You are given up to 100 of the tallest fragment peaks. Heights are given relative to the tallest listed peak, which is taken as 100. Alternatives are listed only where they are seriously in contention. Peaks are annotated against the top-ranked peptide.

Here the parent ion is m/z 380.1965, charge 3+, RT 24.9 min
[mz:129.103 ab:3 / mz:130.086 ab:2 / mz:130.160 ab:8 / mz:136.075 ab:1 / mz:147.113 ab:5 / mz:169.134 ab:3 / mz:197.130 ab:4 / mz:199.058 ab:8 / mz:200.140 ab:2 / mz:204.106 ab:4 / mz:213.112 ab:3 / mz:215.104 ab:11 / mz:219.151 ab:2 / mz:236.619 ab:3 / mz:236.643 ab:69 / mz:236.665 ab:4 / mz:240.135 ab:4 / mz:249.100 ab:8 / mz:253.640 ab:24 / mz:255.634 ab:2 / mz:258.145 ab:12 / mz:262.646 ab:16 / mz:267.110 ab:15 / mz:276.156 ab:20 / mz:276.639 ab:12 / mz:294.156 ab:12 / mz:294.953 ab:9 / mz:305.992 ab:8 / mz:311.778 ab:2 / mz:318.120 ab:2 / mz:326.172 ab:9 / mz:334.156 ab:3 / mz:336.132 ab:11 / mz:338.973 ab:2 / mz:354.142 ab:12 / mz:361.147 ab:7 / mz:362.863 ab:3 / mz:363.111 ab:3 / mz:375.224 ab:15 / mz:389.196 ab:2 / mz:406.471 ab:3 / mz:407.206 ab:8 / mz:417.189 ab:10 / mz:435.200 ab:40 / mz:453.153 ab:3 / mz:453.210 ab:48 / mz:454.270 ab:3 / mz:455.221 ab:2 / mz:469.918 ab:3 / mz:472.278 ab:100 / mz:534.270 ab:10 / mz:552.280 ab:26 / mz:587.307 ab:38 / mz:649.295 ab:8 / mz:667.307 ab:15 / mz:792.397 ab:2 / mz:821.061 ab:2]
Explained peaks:
147.113,y1
276.156,y2
375.224,y3
472.278,y4
236.643,y4^2+
587.307,y5
294.156,y5^2+
267.110,b2
354.142,b3
453.210,b4
552.280,b5
667.307,b6
334.156,b6^2+
129.103,y1-18
130.086,y1-17
258.145,y2-18
454.270,y4-18
249.100,b2-18
336.132,b3-18
435.200,b4-18
534.270,b5-18
649.295,b6-18
169.134,internal PV-28
197.130,internal PV
215.104,internal VD
326.172,internal PVE
Rank 1: EHSVVDPVEK
Conf.: 99%
Modifications: none | Chemical formula: C49H79N13O18 | Calculated mass: 1137.5666 Da | Backbone bonds with an ion: 8 of 9 | Observed mass: 1137.568 Da | Stretches of unproven order: E1-H2

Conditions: The sample was obtained from Homo sapiens. Protein digestion was performed with trypsin. The spectra were recorded with HCD fragmentation.